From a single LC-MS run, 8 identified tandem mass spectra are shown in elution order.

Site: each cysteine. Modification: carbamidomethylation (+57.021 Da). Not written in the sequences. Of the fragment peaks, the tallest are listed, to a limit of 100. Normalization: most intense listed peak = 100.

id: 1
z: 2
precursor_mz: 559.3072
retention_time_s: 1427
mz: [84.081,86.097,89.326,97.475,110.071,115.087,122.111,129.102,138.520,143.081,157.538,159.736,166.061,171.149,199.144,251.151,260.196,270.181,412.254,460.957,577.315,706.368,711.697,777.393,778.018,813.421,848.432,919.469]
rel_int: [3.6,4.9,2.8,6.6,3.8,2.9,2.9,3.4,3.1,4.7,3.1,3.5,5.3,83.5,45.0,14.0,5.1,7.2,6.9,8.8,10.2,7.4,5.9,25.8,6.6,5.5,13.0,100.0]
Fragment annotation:
- y2, 260.196
- y5, 577.315
- y6, 706.368
- y7, 777.393
- y8, 848.432
- y9, 919.469
- b2, 199.144
- b3, 270.181
- b5, 412.254
- y1-H2O, 129.102
- a2, 171.149
- int(AA-CO), 115.087
- int(AA), 143.081
- immonium K-NH3, 84.081
- immonium L/I, 86.097
What it could be:
1. VVAAAESTELK (99%)
Modified residues: none; Error: -2.5 ppm; Matched intensity: 82%; Backbone bonds with an ion: 6 of 10; Measured neutral mass: 1116.600 Da; Stretches of unproven order: S7-E9, L10-K11

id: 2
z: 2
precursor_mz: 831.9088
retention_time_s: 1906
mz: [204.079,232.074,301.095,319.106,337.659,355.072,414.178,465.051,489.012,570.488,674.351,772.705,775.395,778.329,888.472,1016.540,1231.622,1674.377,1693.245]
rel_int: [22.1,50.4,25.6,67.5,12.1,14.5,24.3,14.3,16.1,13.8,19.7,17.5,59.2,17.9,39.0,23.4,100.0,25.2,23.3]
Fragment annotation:
- y7, 674.351
- y8, 775.395
- y9, 888.472
- y10, 1016.540
- y12, 1231.622
- b2, 232.074
- b3, 319.106
- b3-H2O, 301.095
- b4-H2O, 414.178
- a2, 204.079
What it could be:
1. CASINTQLTTSGANPK (90%)
Modified residues: only the fixed ones; Error: -0.7 ppm; Matched intensity: 74%; Backbone bonds with an ion: 7 of 15; Measured neutral mass: 1661.803 Da; Stretches of unproven order: C1-A2, N5-T6, T10-K16

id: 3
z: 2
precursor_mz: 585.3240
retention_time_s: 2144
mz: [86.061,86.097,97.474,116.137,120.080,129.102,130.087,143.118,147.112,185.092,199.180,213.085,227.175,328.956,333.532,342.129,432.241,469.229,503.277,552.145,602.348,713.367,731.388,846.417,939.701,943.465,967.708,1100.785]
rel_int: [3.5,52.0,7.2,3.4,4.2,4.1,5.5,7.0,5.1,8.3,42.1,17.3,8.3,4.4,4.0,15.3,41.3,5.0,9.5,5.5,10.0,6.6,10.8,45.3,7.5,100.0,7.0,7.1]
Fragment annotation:
- y1, 147.112
- y4, 432.241
- y5, 503.277
- y6, 602.348
- y7, 731.388
- y8, 846.417
- y9, 943.465
- b2, 227.175
- y1-H2O, 129.102
- y1-NH3, 130.087
- y7-H2O, 713.367
- a2, 199.180
- int(PD-CO), 185.092
- int(PD), 213.085
- int(PDE), 342.129
- immonium L/I, 86.097
What it could be:
1. ILPDEVAPTSK (99%)
Modified residues: none; Error: -0.4 ppm; Matched intensity: 85%; Backbone bonds with an ion: 7 of 10; Measured neutral mass: 1168.633 Da; Stretches of unproven order: P8-S10

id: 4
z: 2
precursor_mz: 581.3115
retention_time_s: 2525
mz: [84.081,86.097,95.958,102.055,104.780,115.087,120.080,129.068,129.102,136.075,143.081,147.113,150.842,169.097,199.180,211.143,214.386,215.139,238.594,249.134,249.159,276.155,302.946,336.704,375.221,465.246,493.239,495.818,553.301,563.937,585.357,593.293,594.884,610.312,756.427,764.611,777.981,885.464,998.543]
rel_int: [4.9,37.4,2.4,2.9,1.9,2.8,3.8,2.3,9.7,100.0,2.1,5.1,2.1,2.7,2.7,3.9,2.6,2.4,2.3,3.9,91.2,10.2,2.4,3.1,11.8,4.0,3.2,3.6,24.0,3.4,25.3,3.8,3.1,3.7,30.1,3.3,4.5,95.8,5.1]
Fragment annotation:
- y1, 147.113
- y2, 276.155
- y3, 375.221
- y5, 585.357
- y7, 756.427
- y8, 885.464
- y9, 998.543
- y1-H2O, 129.102
- a2, 249.159
- int(PL), 211.143
- immonium K-NH3, 84.081
- immonium L/I, 86.097
- immonium E, 102.055
- immonium Y, 136.075
What it could be:
1. YLEGNPLVEK (99%)
Modified residues: none; Error: +0.6 ppm; Matched intensity: 82%; Backbone bonds with an ion: 7 of 9; Measured neutral mass: 1160.608 Da; Stretches of unproven order: G4-N5, P6-L7

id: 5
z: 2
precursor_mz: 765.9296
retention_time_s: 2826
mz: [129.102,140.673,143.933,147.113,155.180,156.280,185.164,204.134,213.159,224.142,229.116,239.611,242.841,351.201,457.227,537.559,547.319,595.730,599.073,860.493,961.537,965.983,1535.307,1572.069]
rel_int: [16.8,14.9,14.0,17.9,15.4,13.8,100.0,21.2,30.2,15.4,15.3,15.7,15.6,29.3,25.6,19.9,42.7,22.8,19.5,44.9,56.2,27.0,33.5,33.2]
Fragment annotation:
- y1, 147.113
- y2, 204.134
- y3, 351.201
- y5, 547.319
- y8, 860.493
- y9, 961.537
- b2, 213.159
- b4, 457.227
- y1-H2O, 129.102
- a2, 185.164
- int(DL), 229.116
What it could be:
1. VLEDLTGQKPVFGK (99%)
Modified residues: none; Error: -0.5 ppm; Matched intensity: 61%; Backbone bonds with an ion: 8 of 13; Measured neutral mass: 1529.845 Da; Stretches of unproven order: V1-L2, E3-D4, G7-K9, P10-V11

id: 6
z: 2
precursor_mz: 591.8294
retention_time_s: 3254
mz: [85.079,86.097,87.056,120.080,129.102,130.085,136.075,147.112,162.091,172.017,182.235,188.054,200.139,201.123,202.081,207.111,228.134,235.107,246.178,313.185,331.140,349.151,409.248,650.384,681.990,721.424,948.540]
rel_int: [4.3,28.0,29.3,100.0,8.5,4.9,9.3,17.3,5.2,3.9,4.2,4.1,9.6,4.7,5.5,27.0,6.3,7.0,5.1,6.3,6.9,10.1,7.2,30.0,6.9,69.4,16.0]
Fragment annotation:
- y1, 147.112
- y2, 246.178
- y3, 409.248
- y5, 650.384
- y6, 721.424
- y8, 948.540
- b2, 235.107
- b3, 349.151
- y1-H2O, 129.102
- y1-NH3, 130.085
- b3-H2O, 331.140
- a2, 207.111
- int(NI-CO), 200.139
- int(SN), 202.081
- int(NI), 228.134
- int(ALQ), 313.185
- immonium L/I, 86.097
- immonium N, 87.056
- immonium F, 120.080
- immonium Y, 136.075
What it could be:
1. FSNIALQYVK (99%)
Modified residues: none; Error: -0.2 ppm; Matched intensity: 92%; Backbone bonds with an ion: 7 of 9; Measured neutral mass: 1181.644 Da; Stretches of unproven order: F1-S2, L6-Q7

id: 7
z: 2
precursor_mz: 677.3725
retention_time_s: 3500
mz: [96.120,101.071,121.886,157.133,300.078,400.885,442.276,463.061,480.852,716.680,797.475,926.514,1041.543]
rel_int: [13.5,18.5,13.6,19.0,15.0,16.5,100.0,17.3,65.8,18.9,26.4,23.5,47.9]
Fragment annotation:
- y4, 442.276
- y7, 797.475
- y8, 926.514
- y9, 1041.543
- a2, 157.133
- immonium Q, 101.071
What it could be:
1. IAQDEELLPLGR (90%)
Modified residues: none; Error: +0.3 ppm; Matched intensity: 59%; Backbone bonds with an ion: 4 of 11; Measured neutral mass: 1352.730 Da; Stretches of unproven order: I1-Q3, E6-L8, P9-R12

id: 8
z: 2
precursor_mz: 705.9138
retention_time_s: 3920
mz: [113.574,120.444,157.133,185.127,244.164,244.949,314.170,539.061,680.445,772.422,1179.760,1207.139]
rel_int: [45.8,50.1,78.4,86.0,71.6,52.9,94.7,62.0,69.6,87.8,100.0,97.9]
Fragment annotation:
- y2, 244.164
- y7, 772.422
- b2, 185.127
- b3, 314.170
- a2, 157.133
What it could be:
1. AIELLVGTQEIPK (90%)
Modified residues: none; Error: +0.0 ppm; Matched intensity: 47%; Backbone bonds with an ion: 4 of 12; Measured neutral mass: 1409.813 Da; Stretches of unproven order: A1-I2, L4-V6, G7-I11, P12-K13

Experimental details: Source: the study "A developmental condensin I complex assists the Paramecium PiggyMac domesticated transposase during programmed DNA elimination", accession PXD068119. Sample origin: Paramecium tetraurelia. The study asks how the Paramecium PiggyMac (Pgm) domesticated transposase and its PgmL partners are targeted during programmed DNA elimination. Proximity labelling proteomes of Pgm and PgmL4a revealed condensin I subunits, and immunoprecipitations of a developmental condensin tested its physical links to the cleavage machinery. The protease used was trypsin. These spectra were measured on timsTOF Pro 2.